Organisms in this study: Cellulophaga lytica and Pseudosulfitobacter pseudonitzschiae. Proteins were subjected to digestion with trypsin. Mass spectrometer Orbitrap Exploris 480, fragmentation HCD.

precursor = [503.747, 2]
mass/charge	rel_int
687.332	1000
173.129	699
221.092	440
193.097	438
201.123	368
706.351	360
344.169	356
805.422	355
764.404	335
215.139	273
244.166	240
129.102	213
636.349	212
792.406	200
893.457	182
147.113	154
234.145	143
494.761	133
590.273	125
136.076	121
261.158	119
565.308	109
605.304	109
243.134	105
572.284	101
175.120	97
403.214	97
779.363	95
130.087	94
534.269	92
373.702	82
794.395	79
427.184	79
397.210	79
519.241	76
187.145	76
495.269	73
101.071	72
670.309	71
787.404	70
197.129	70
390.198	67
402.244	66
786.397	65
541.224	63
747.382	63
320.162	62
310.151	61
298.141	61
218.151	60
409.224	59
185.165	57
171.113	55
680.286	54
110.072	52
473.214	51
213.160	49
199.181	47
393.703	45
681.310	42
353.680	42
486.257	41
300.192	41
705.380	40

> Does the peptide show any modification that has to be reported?
The answer is no.

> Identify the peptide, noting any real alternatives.
GYVPAEENK - 99%

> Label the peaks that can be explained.
147.113 is y1, 261.158 is y2, 390.198 is y3, 519.241 is y4, 590.273 is y5, 687.332 is y6, 344.169 is y6++, 786.397 is y7, 393.703 is y7++, 221.092 is b2, 320.162 is b3, 129.102 is y1-H2O, 130.087 is y1-NH3, 670.309 is y6-NH3, 193.097 is a2, 298.141 is int. PAE, 427.184 is int. PAEE, 541.224 is int. PAEEN, 136.076 is imm. Y
Probably co-isolated: SLVTAHYSK/2 at m/z 503.27, with 201.123 is b2, 234.145 is y2, 300.192 is b3, 397.210 is y3, 534.269 is y4, 605.304 is y5, 706.351 is y6, 805.422 is y7